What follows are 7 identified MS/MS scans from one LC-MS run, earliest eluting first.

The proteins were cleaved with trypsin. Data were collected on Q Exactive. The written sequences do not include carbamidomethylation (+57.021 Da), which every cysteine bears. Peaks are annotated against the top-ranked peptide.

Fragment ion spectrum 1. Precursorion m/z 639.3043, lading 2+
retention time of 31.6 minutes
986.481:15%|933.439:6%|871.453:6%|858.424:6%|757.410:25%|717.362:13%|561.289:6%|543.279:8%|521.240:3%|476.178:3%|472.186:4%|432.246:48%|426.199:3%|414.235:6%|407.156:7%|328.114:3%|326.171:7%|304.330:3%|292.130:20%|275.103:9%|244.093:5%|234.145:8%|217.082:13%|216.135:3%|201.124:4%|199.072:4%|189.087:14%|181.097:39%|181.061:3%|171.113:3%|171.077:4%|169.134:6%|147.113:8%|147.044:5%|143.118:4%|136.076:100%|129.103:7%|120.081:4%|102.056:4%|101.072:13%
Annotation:
  147.113 y_1 +K
  234.145 y_2 +S
  432.246 y_4 +PT
  561.289 y_5 +E
  757.410 y_7 +PV
  871.453 y_8 +N
  986.481 y_9 +D
  292.130 b_2 +YQ
  407.156 b_3 +D
  129.103 y_1-H2O
  216.135 y_2-H2O
  414.235 y_4-H2O
  543.279 y_5-H2O
  275.103 b_2-NH3
  171.077 internal-TS-H2O
  189.087 internal-TS
  244.093 internal-QD
  326.171 internal-PVE
  426.199 internal-DNPV
  101.072 Imm-Q
  102.056 Imm-E
  136.076 Imm-Y
Candidate: YQDNPVEPTSK - 0.99
Elemental formula: C55H84N14O21; Explained intensity: 72%; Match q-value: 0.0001

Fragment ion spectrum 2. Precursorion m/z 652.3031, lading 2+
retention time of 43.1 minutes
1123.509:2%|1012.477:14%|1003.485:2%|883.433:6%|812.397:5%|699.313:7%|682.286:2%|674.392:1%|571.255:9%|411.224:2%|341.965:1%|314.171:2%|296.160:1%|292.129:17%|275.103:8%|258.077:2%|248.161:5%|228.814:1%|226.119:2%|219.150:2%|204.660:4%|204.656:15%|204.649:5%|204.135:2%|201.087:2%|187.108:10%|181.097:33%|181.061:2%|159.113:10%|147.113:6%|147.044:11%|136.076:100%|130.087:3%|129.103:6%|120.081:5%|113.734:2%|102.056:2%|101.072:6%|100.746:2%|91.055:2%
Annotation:
  147.113 y_1 +K
  248.161 y_2 +T
  411.224 y_3 +Y
  571.255 y_4 +C
  699.313 y_5 +Q
  812.397 y_6 +I
  883.433 y_7 +A
  1012.477 y_8 +E
  292.129 b_2 +YQ
  129.103 y_1-H2O
  130.087 y_1-NH3
  682.286 y_5-NH3
  1123.509 y_9-NH3
  275.103 b_2-NH3
  201.087 internal-EA
  296.160 internal-EAI-H2O
  314.171 internal-EAI
  101.072 Imm-Q
  102.056 Imm-E
  136.076 Imm-Y
Candidate: YQEAIQCYTK - 0.99
Elemental formula: C57H86N14O19S; Explained intensity: 64%; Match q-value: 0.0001

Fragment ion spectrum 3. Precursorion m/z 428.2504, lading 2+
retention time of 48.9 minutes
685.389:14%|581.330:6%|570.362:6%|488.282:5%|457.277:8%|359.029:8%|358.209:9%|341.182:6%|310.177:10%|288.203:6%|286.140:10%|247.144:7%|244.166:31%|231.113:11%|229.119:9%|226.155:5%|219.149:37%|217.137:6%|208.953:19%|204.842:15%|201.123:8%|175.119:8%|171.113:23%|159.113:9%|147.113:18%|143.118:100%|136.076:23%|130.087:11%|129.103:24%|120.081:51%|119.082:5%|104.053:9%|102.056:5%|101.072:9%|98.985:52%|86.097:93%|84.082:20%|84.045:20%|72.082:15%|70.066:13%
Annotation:
  147.113 y_1 +K
  244.166 y_2 +P
  358.209 y_3 +N
  457.277 y_4 +V
  570.362 y_5 +L
  685.389 y_6 +D
  171.113 b_2 +GL
  286.140 b_3 +D
  129.103 y_1-H2O
  130.087 y_1-NH3
  226.155 y_2-H2O
  341.182 y_3-NH3
  143.118 a_2
  201.123 internal-LD-CO
  229.119 internal-LD
  70.066 Imm-P
  72.082 Imm-V
  84.082 Imm-K-NH3
  86.097 Imm-L/I
Candidate: GLDLVNPK - 0.99
Elemental formula: C38H66N10O12; Explained intensity: 57%; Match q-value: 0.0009

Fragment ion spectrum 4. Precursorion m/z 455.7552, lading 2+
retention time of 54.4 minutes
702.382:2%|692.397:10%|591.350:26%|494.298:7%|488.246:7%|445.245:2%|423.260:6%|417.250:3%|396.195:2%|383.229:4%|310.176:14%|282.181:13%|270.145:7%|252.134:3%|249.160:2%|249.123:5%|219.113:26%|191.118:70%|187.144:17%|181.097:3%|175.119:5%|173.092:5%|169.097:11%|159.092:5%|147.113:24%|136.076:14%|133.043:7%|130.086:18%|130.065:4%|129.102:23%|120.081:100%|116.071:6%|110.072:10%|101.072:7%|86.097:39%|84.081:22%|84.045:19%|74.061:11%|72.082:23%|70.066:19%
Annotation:
  147.113 y_1 +K
  310.176 y_2 +Y
  423.260 y_3 +L
  494.298 y_4 +A
  591.350 y_5 +P
  692.397 y_6 +T
  219.113 b_2 +AF
  488.246 b_5 +TPA
  129.102 y_1-H2O
  130.086 y_1-NH3
  191.118 a_2
  169.097 internal-PA
  249.123 internal-FT
  252.134 internal-TPA-H2O
  270.145 internal-TPA
  282.181 internal-PAL
  383.229 internal-TPAL
  445.245 internal-PALY
  70.066 Imm-P
  74.061 Imm-T
  84.081 Imm-K-NH3
  86.097 Imm-L/I
  120.081 Imm-F
  136.076 Imm-Y
Candidate: AFTPALYK - 0.99
Elemental formula: C45H67N9O11; Explained intensity: 80%; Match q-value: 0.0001

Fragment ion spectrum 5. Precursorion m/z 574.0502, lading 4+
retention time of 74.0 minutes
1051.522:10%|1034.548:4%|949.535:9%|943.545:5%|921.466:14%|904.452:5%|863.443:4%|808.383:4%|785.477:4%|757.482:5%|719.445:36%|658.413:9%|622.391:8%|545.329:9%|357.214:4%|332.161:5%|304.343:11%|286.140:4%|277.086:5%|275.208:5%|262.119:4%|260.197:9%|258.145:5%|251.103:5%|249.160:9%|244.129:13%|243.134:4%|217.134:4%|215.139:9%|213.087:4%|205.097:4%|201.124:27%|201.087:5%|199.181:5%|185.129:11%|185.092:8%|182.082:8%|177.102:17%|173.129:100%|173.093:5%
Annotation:
  275.208 y_2 +KK
  622.391 y_5 +FSL
  719.445 y_6 +P
  949.535 y_8 +ET
  185.129 b_2 +IA
  921.466 b_8
  1034.548 b_9 +L
  332.161 internal-PFS
Candidate: IAEVEHLELYM[+15.9949]ETPFSLKK - 0.90
Elemental formula: C105H165N23O32S; Explained intensity: 22%; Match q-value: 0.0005

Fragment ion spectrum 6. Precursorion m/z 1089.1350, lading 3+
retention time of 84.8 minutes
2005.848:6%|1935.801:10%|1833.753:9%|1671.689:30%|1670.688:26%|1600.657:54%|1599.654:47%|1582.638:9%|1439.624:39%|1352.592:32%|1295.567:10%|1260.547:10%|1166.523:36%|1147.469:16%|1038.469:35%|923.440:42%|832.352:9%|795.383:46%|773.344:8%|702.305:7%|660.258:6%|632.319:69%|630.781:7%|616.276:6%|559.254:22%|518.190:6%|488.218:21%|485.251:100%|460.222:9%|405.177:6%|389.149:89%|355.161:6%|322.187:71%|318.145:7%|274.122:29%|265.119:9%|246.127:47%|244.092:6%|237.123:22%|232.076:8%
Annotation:
  322.187 y_2 +FR
  485.251 y_3 +Y
  632.319 y_4 +F
  795.383 y_5 +Y
  923.440 y_6 +Q
  1038.469 y_7 +D
  1166.523 y_8 +Q
  1295.567 y_9 +E
  1352.592 y_10 +G
  1439.624 y_11 +S
  1599.654 y_12 +C
  1670.688 y_13 +A
  1833.753 y_14 +Y
  2005.848 y_16 +AT
  274.122 b_2 +CL
  389.149 b_3 +D
  488.218 b_4 +V
  559.254 b_5 +A
  616.276 b_6 +G
  832.352 b_8 +SE
  1147.469 b_12
  1260.547 b_13 +I
  1582.638 y_12-NH3
  246.127 a_2
  460.222 a_4
  232.076 internal-AC
  237.123 internal-TY-CO
  244.092 internal-QD
  265.119 internal-TY
  1600.657 y_12 iso1
  1671.689 y_13 iso1
Candidate: CLDVAGSEGSGNIATYACSGEQDQYFYFR - 0.99
Elemental formula: C140H201N37O50S2; Explained intensity: 94%; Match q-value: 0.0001

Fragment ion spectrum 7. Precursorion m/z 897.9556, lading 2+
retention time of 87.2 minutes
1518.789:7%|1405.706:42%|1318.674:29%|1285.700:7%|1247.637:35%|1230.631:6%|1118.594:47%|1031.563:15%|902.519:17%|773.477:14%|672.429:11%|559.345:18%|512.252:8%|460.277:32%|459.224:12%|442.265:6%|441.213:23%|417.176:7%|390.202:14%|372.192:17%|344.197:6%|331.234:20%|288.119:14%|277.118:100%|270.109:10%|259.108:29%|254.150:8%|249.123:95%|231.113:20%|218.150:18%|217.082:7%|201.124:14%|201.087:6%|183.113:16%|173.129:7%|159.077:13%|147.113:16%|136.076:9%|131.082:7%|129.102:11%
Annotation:
  147.113 y_1 +K
  218.150 y_2 +A
  331.234 y_3 +L
  460.277 y_4 +E
  559.345 y_5 +V
  672.429 y_6 +L
  773.477 y_7 +T
  902.519 y_8 +E
  1031.563 y_9 +E
  1118.594 y_10 +S
  1247.637 y_11 +E
  1318.674 y_12 +A
  1405.706 y_13 +S
  1518.789 y_14 +L
  277.118 b_2 +EF
  390.202 b_3 +L
  129.102 y_1-H2O
  201.124 y_2-NH3
  442.265 y_4-H2O
  259.108 b_2-H2O
  372.192 b_3-H2O
  459.224 b_4-H2O
  249.123 a_2
  131.082 internal-SA-CO
  159.077 internal-SA
  201.087 internal-AE
  217.082 internal-ES
  270.109 internal-SAE-H2O
  288.119 internal-SAE
Candidate: EFLSAESEETLVELAK - 0.99
Elemental formula: C79H127N17O30; Explained intensity: 85%; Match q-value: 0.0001